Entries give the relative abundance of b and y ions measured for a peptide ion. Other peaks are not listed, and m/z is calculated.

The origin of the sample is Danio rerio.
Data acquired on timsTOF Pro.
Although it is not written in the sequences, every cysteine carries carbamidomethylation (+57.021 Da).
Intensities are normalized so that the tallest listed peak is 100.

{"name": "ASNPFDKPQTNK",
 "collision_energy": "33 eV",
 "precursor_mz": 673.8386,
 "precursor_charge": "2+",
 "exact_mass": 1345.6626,
 "peaks": [[261.1557, 96, "y2"], [273.1194, 100, "b3"], [362.2034, 37, "y3"], [490.2620, 11, "y4"], [517.2405, 38, "b5"], [587.3148, 76, "y5"], [632.2675, 26, "b6"], [715.4097, 50, "y6"], [760.3624, 48, "b7"], [830.4366, 78, "y7"], [977.5051, 80, "y8"], [985.4738, 36, "b9"], [1074.5579, 33, "y9"], [1086.5215, 29, "b10"], [1188.6007, 30, "y10"]]}

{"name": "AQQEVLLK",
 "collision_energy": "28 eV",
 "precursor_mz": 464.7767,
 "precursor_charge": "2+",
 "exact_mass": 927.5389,
 "peaks": [[200.1030, 39, "b2"], [260.1969, 33, "y2"], [328.1616, 16, "b3"], [373.2809, 47, "y3"], [457.2041, 10, "b4"], [472.3493, 74, "y4"], [556.2726, 6, "b5"], [601.3920, 61, "y5"], [669.3566, 34, "b6"], [729.4505, 100, "y6"], [782.4407, 6, "b7"]]}

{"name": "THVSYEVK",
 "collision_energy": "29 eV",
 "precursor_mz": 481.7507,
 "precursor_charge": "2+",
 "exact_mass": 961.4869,
 "peaks": [[239.1139, 59, "b2"], [246.1812, 26, "y2"], [338.1823, 24, "b3"], [375.2238, 45, "y3"], [425.2143, 46, "b4"], [538.2872, 12, "y4"], [588.2776, 53, "b5"], [625.3192, 100, "y5"], [717.3203, 45, "b6"], [724.3876, 52, "y6"], [861.4465, 23, "y7"]]}

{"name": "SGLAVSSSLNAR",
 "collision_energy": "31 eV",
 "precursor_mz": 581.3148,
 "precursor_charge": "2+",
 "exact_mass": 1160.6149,
 "peaks": [[258.1448, 30, "b3"], [329.1819, 17, "b4"], [360.1990, 11, "y3"], [428.2504, 10, "b5"], [473.2831, 15, "y4"], [515.2824, 7, "b6"], [560.3151, 17, "y5"], [647.3471, 22, "y6"], [689.3464, 3, "b8"], [734.3792, 100, "y7"], [802.4305, 3, "b9"], [833.4476, 45, "y8"], [904.4847, 14, "y9"], [1017.5687, 6, "y10"]]}

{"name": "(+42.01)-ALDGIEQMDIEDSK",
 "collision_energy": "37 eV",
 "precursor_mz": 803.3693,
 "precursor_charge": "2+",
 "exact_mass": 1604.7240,
 "peaks": [[227.1390, 26, "b2"], [342.1660, 100, "b3"], [349.1718, 52, "y3"], [399.1874, 41, "b4"], [478.2144, 40, "y4"], [512.2715, 24, "b5"], [591.2985, 49, "y5"], [641.3141, 32, "b6"], [706.3254, 15, "y6"], [837.3658, 11, "y7"], [965.4244, 31, "y8"], [1094.4670, 32, "y9"], [1264.5725, 20, "y11"]]}

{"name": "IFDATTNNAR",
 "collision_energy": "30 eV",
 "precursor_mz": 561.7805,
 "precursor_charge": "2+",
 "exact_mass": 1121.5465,
 "peaks": [[261.1598, 26, "b2"], [360.1990, 15, "y3"], [376.1867, 38, "b3"], [447.2238, 15, "b4"], [474.2419, 52, "y4"], [548.2715, 9, "b5"], [575.2896, 72, "y5"], [676.3373, 74, "y6"], [747.3744, 100, "y7"], [763.3621, 8, "b7"], [862.4013, 49, "y8"], [877.4050, 2, "b8"], [1009.4697, 77, "y9"]]}

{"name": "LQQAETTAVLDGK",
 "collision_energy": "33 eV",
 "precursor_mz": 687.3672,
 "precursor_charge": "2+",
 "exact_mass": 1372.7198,
 "peaks": [[242.1499, 13, "b2"], [319.1612, 73, "y3"], [370.2085, 100, "b3"], [432.2453, 29, "y4"], [441.2456, 53, "b4"], [531.3137, 44, "y5"], [570.2882, 27, "b5"], [602.3508, 12, "y6"], [671.3359, 21, "b6"], [703.3985, 22, "y7"], [804.4462, 21, "y8"], [843.4207, 14, "b8"], [933.4888, 12, "y9"], [942.4891, 27, "b9"], [1004.5259, 60, "y10"], [1132.5845, 11, "y11"]]}

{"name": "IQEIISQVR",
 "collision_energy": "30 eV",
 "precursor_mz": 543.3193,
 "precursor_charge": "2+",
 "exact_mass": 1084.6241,
 "peaks": [[242.1499, 28, "b2"], [274.1874, 18, "y2"], [371.1925, 36, "b3"], [402.2459, 24, "y3"], [484.2766, 20, "b4"], [489.2780, 53, "y4"], [597.3607, 7, "b5"], [602.3621, 99, "y5"], [715.4461, 46, "y6"], [844.4887, 100, "y7"], [972.5472, 24, "y8"]]}